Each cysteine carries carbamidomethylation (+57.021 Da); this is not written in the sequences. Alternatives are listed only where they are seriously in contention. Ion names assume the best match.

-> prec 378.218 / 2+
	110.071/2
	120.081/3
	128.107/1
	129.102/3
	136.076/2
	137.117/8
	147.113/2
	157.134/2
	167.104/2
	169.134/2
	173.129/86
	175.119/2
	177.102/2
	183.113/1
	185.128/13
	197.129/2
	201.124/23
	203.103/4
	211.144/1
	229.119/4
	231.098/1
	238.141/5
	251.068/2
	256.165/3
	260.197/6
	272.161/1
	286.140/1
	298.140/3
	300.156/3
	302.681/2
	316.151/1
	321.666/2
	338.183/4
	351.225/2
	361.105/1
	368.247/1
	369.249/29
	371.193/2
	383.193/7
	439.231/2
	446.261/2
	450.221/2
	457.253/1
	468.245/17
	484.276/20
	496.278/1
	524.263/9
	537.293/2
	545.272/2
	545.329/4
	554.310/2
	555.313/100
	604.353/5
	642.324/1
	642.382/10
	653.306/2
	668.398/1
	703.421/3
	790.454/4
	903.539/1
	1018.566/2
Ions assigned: 185.128 is y1 +R[+10.0083], 256.165 is y2 +A, 369.249 is y3 +I, 484.276 is y4 +D, 555.313 is y5 +A, 668.398 is y6 +L, 201.124 is b2 +SL, 272.161 is b3 +A, 183.113 is b2-H2O, 173.129 is a2, 229.119 is internal DI, 300.156 is internal LAD, 371.193 is internal ADIA
Peptide candidates:
1) SLADIAR[+10.0083] 99%
Modified residues: a heavy SILAC label on R7
Calculated monoisotopic mass: 754.4213 Da
Bonds covered: 6 of 6
Residues the ladder does not order: none

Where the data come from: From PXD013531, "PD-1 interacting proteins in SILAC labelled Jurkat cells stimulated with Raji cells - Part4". Sample species: Homo sapiens. Experimental condition: strain: Jurkat T cells with heavy-labelled Raji B cells; material: PD-1-OST affinity-purified complexes from cell lysate; extract: Strep-Tactin affinity purification. The enzyme used for digestion was trypsin. Instrument used: Orbitrap Fusion Lumos. Note that fragments of known charge are reported as if singly charged.